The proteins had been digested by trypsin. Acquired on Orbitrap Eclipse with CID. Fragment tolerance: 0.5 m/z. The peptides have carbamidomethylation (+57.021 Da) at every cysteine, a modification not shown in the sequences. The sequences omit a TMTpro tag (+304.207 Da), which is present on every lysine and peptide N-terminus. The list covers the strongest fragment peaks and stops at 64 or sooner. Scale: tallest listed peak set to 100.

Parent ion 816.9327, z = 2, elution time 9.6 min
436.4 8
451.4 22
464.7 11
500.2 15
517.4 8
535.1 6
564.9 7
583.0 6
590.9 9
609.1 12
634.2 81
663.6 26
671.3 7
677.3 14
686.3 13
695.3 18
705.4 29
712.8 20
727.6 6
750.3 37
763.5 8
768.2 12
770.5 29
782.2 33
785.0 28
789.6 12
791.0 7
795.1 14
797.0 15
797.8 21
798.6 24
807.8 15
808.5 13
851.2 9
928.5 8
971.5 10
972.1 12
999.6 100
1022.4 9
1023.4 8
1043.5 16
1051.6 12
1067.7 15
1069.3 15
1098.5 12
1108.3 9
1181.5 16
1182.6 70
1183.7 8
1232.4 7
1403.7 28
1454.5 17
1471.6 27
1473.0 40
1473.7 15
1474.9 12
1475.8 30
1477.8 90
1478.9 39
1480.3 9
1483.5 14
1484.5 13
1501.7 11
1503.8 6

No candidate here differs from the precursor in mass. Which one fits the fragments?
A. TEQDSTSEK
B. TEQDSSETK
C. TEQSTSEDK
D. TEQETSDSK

Choice C, TEQSTSEDK.

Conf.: near certain, 99%
Peak annotations:
- b8, 1182.6
- b4, 750.3
- y4, 782.2
- b3, 663.6
- y1, 451.4
- y3, 695.3
- b7, 1067.7
- y7, 1098.5
- b2-H2O, 517.4
- b8 iso1, 1183.7